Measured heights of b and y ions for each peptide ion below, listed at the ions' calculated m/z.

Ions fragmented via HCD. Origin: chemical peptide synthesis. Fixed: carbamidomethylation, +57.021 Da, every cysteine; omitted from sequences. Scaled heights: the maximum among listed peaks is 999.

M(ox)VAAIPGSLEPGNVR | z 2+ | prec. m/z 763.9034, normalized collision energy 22
1025.537, int 999 y10
502.269, int 500 b5
389.185, int 240 b4
318.148, int 60 b3
542.305, int 60 y5
1138.621, int 60 y11
247.111, int 50 b2
985.502, int 40 b10
1280.696, int 40 y13
513.272, int 30 y10++
1209.659, int 30 y12
928.485, int 20 y9

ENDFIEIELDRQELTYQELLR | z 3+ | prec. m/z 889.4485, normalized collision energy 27
1024.537, int 999 y16++
1081.079, int 569 y17++
960.015, int 410 y15++
903.473, int 390 y14++
1212.126, int 230 y19++
1154.613, int 210 y18++
838.952, int 160 y13++
724.896, int 100 y11++
782.410, int 90 y12++
922.499, int 80 y7
359.120, int 70 b3
506.188, int 50 b4
821.452, int 50 y6
1035.583, int 50 y8
658.388, int 40 y5
244.093, int 30 b2
619.272, int 30 b5
748.315, int 20 b6
816.381, int 20 b13++
1164.626, int 20 y9

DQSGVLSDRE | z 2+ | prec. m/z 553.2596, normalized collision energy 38
862.427, int 999 y8
619.305, int 799 y5
775.394, int 549 y7
244.093, int 519 b2
506.221, int 460 y4
304.162, int 270 y2
718.373, int 180 y6
687.331, int 170 b7
148.060, int 150 y1
331.125, int 70 b3
419.188, int 70 y3
388.146, int 50 b4
310.156, int 20 y5++

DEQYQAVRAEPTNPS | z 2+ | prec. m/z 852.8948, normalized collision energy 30
203.103, int 999 y2
1190.544, int 609 b10
515.246, int 320 y5
1502.687, int 320 b13
373.135, int 210 b3
317.146, int 140 y3
871.427, int 140 y8
1041.532, int 140 y10
245.077, int 120 b2
1169.591, int 110 y11
1388.644, int 90 b12
970.495, int 80 y9
1332.654, int 80 y12
536.199, int 70 b4
990.464, int 70 b8
1061.501, int 60 b9
735.294, int 50 b6
495.736, int 20 b8++
595.775, int 20 b10++
644.289, int 20 y6
664.257, int 20 b5
834.363, int 20 b7
1287.596, int 10 b11

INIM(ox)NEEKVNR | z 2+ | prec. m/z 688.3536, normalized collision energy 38
228.134, int 999 b2
888.453, int 629 y7
645.368, int 310 y5
388.230, int 280 y3
516.325, int 280 y4
774.410, int 260 y6
289.162, int 230 y2
175.119, int 220 y1
1035.489, int 160 y8
341.218, int 130 b3
518.248, int 130 y8++
574.790, int 80 y9++
444.730, int 50 y7++
1148.573, int 20 y9